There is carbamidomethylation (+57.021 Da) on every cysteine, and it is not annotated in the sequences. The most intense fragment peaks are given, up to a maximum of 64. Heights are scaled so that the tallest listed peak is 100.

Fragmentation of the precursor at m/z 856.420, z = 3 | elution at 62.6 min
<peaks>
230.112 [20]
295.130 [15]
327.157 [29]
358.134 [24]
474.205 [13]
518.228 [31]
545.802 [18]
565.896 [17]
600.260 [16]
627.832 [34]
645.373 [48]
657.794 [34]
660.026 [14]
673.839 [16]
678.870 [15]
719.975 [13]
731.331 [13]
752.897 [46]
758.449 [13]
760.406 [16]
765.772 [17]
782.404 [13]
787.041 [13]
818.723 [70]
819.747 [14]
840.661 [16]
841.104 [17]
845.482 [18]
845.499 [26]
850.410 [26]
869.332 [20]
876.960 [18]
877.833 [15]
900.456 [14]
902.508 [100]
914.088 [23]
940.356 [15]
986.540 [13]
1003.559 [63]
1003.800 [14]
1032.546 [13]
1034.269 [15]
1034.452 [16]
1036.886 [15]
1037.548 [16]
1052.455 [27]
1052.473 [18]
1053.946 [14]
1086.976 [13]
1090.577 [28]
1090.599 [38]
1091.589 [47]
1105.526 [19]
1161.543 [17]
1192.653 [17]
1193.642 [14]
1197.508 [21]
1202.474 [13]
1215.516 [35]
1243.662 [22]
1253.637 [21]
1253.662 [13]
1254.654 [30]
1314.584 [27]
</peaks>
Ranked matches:
1) IPFEDESFSYVYSTGSIFHLTK, 99%
Theoretical neutral mass: 2566.2268 Da
Intensity explained: 39%
Cleavages seen: 12 of 21
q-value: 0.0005
Source protein: 2-methoxy-6-polyprenyl-1,4-benzoquinol methylase, mitochondrial (NEF87_003169, A0ABY6HTP7)
Location: 83-104
Organism: Candidatus Lokiarchaeum
Measured neutral mass: 2566.238 Da
Stretches of unproven order: P2-F3, E4-E6, S7-S9, F18-K22
Fragment assignments: 645.373 y5, 758.449 y6, 845.482 y7, 902.508 y8, 1003.559 y9, 1090.599 y10, 545.802 y10²⁺, 1253.662 y11, 1105.526 y19²⁺, 818.723 y21³⁺, 731.331 b6, 1052.455 b9, 1215.516 b10, 1314.584 b11, 986.540 y9-NH3, 1034.452 b9-H2O, 1197.508 b10-H2O, 850.410 parent-H2O³⁺

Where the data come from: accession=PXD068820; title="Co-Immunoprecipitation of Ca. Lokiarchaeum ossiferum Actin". The sample was prepared from Candidatus Lokiarchaeum ossiferum. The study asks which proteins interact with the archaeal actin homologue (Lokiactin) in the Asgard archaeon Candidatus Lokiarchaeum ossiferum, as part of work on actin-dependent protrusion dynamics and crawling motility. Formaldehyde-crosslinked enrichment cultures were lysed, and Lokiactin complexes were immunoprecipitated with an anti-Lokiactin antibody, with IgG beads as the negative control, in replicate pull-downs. Recorded for this sample: material: formaldehyde-crosslinked cell lysate; treatment: IgG beads (control); extract: immunoprecipitation, on-bead digest. Protease for the digest: trypsin. The spectra were recorded on timsTOF HT.